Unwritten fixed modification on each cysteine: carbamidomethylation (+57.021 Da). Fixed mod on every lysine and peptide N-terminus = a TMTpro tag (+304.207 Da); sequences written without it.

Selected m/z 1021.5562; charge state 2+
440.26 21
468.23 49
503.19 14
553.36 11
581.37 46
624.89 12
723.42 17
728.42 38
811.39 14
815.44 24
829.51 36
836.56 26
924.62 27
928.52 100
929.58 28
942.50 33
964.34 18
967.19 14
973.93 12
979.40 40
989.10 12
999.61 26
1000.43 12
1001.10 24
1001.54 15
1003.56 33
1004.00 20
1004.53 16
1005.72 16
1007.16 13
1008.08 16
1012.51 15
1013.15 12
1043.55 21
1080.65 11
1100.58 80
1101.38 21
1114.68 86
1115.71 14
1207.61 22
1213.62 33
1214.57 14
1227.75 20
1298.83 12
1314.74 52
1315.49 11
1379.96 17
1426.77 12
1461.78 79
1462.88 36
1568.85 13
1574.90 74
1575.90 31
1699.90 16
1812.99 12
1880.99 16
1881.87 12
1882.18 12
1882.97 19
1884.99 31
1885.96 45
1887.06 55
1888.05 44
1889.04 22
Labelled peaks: 503.19 (y4+), 815.44 (y7+ +AQL), 928.52 (y8+ +I), 1043.55 (y9+ +D), 1100.58 (y10+ +G), 1213.62 (y11+ +L), 1314.74 (y12+ +T), 1461.78 (y13+ +F), 1574.90 (y14+ +I), 468.23 (b1+ +Y), 581.37 (b2+ +I), 728.42 (b3+ +F), 829.51 (b4+ +T), 942.50 (b5+ +L), 999.61 (b6+ +G), 1114.68 (b7+ +D), 1227.75 (b8+ +I), 1298.83 (b9+ +A), 1426.77 (b10+ +Q), 1699.90 (b12+ +LC), 811.39 (b4-H2O+), 924.62 (b5-H2O+), 440.26 (a1+), 553.36 (a2+), 1012.51 (p-H2O++), 929.58 (y8+ 13C), 1000.43 (b6+ 13C), 1101.38 (y10+ 13C), 1115.71 (b7+ 13C), 1214.57 (y11+ 13C), 1462.88 (y13+ 13C), 1575.90 (y14+ 13C)
Candidates, best first:
1. YIFTLGDIAQLCPAR, near certain
Molecular formula: C87[13C]7H149N21[15N]2O25S
Theoretical neutral mass: 2041.0991 Da
Explained intensity: 62%
Bond coverage: 12 of 14
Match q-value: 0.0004
Protein: Condensin-2 complex subunit D3 (NCAPD3, P42695)
Protein positions: 856-870
Neutral mass: 2041.098 Da
Stretches of unproven order: P13-R15

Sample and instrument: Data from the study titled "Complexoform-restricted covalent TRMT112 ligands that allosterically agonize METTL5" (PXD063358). Species sampled: Homo sapiens. Sample conditions: strain: Ramos; material: cells; extract: streptavidin enrichment of probe-labelled proteins (protein-directed ABPP); method: TMT multiplex, MS3, Orbitrap; multiplexed conditions: DMSO or competitors FWG-1A, FWG-1B, FWG-2A, FWG-2B (50 µM, 3 h) followed by alkyne probes FWG-3A, FWG-3B, FWG-4A, FWG-4B (10 µM, 1 h); fraction: 01. The protease used was trypsin. Fragmentation by CID. Expect fragment mass errors of up to 0.5 m/z.